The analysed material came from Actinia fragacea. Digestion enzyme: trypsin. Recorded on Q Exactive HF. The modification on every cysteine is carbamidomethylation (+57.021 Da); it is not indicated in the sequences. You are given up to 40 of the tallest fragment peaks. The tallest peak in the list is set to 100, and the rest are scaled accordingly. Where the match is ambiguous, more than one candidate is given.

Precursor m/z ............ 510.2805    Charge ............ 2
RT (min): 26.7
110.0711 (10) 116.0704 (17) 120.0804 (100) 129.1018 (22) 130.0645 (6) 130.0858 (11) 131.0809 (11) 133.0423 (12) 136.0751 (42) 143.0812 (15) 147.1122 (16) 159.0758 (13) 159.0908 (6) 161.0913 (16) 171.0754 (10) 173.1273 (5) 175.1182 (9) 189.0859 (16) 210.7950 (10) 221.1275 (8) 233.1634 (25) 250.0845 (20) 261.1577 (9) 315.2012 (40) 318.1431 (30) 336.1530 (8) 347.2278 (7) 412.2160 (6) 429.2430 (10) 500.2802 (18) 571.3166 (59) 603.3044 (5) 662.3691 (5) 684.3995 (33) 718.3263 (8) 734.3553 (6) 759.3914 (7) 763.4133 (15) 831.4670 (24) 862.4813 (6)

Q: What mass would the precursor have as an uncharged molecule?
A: Computed: 1018.546 Da. Method: (m/z − 1.00728) × 2.

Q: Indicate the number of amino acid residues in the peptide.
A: Residues: 10.

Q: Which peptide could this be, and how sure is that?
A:
* STFLAANPAK [0.99]

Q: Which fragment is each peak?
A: 147.1122 -> y1; 315.2012 -> y3; 429.2430 -> y4; 500.2802 -> y5; 571.3166 -> y6; 684.3995 -> y7; 831.4670 -> y8; 189.0859 -> b2; 336.1530 -> b3; 129.1018 -> y1-H2O; 130.0858 -> y1-NH3; 412.2160 -> y4-NH3; 171.0754 -> b2-H2O; 318.1431 -> b3-H2O; 161.0913 -> a2; 143.0812 -> internal AA; 233.1634 -> internal FL-CO; 261.1577 -> internal FL; 120.0804 -> Imm-F

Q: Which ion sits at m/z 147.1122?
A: You are looking at y1 at m/z 147.1122, which corresponds to the last residue (K), charge 1+.